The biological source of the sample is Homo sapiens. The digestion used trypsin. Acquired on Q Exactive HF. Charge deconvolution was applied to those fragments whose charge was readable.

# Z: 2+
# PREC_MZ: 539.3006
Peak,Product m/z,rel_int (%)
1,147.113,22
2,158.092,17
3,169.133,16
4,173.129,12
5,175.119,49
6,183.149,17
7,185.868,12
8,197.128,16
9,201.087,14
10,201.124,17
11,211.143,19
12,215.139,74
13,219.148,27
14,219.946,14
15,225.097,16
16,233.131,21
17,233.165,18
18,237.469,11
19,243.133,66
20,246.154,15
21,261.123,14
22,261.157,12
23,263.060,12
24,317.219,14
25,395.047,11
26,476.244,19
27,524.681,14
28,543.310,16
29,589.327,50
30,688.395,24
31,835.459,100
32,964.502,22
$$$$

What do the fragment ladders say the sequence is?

Taking the precursor at m/z 539.3006 with its charge of 2+, we get a neutral mass of 1076.587 Da.

The y ladder begins at 19.018 (water plus a proton) and is read from the C-terminus:
y1 175.119: +156.101 = R
y2 246.154: +71.035 = A
y4 476.244: +230.090 = a gap consistent with E + T, or M + V
y5 589.327: +113.083 = L/I
y6 688.395: +99.068 = V
y7 835.459: +147.064 = F
y8 964.502: +129.043 = E
Last y -> MH+ (whole peptide): 113.09 = L/I

Partial sequence: LEFVL<230.090>AR. Mass does not tell L from I, so L stands for either.

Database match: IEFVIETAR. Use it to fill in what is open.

230.090: ET, 230.090 by calculation
The peptide's calculated mass is 1076.587 Da.

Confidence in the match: very strong
Interpreted peaks: y1-NH3 = 158.092 | y1 = 175.119 | a2 = 215.139 | b2 = 243.133 | y2 = 246.154 | y4 = 476.244 | y5 = 589.327 | y6 = 688.395 | y7 = 835.459 | y8 = 964.502